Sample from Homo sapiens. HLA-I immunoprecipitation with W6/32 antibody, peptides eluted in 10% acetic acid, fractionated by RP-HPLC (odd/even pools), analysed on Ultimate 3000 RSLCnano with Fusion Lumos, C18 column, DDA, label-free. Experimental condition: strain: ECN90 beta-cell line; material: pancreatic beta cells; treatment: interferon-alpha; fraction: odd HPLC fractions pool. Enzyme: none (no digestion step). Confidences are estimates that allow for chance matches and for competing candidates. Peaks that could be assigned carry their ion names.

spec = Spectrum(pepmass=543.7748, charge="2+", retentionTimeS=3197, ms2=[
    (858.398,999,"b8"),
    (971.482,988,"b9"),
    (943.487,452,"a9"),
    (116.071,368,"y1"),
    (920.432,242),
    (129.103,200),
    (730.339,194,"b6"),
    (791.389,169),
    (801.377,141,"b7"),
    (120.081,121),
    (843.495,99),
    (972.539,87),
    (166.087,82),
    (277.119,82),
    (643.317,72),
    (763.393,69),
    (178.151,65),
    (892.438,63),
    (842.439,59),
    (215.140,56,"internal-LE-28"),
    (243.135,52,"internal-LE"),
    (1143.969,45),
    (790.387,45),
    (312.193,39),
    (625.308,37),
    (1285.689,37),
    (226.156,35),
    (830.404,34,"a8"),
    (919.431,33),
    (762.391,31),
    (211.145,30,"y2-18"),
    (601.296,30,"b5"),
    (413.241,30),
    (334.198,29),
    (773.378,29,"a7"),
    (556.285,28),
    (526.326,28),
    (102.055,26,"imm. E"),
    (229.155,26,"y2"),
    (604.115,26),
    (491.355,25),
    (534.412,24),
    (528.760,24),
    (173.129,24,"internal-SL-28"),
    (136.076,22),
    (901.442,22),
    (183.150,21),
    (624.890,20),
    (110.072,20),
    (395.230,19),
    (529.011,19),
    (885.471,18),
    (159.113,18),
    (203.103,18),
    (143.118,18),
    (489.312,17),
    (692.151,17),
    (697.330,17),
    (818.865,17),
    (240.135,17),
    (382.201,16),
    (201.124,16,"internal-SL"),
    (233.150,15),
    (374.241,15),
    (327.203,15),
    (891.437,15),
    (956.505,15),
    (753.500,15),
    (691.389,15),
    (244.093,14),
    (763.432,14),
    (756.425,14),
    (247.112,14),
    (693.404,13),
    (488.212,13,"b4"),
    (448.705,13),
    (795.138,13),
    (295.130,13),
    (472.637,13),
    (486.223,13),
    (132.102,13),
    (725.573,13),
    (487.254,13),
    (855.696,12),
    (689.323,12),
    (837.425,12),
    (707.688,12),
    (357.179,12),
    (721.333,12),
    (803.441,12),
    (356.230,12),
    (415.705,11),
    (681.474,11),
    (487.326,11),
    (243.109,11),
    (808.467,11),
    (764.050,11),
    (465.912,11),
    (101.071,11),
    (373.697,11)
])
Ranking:
- REDSLEAGLP, near certain
Formula: C45H75N13O18
Theoretical neutral mass: 1085.5353 Da
Precursor mass error: -0.2 ppm
Share of listed intensity explained: 56%
Bond coverage: 6 of 9
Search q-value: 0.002
Observed mass: 1085.535 Da